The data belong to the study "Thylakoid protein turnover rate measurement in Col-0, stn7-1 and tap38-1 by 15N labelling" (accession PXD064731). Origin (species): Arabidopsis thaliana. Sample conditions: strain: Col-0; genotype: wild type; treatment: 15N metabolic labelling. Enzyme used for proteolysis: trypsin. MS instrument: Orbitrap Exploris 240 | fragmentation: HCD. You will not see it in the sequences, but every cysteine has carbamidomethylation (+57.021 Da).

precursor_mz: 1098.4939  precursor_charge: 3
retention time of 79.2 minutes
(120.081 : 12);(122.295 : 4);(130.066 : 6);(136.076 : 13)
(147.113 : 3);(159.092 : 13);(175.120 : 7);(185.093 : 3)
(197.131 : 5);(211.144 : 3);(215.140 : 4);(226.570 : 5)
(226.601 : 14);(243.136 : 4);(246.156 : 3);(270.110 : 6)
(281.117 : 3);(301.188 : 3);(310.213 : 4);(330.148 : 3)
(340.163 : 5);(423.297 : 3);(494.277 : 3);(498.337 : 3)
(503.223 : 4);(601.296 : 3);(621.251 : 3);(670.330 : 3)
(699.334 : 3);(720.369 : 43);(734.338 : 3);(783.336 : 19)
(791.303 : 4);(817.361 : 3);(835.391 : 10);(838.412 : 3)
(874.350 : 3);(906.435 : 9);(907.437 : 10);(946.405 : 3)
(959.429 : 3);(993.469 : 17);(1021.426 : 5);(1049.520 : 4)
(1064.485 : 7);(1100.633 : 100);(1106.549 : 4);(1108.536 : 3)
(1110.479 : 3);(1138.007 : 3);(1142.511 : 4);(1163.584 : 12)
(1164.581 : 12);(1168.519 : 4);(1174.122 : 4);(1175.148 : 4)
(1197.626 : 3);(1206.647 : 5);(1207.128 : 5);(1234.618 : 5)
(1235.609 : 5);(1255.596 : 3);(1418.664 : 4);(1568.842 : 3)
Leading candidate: GESPSYLTGEFPGDYGWDTAGLSADPETFAR
Posterior probability: 90%
Calculated monoisotopic mass: 3292.4473 Da
Intensity explained: 41%
Backbone bonds with an ion: 14 of 30
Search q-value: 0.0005
Cleavage: one end was not made by the enzyme
Fragment assignments: 720.369 -> y6; 993.469 -> y9; 136.076 -> Y immonium; 159.092 -> W immonium; 120.081 -> F immonium; 1164.581 -> y11 M+1; 1163.584 -> y11; 835.391 -> b8; 907.437 -> y8 M+1; 906.435 -> y8; 175.120 -> y1; 270.110 -> int(PGD); 1234.618 -> y12; 1106.549 -> y10; 1418.664 -> y26 2+; 1168.519 -> b11; 246.156 -> y2; 817.361 -> b8-H2O; 621.251 -> b6; 494.277 -> y4; 734.338 -> b7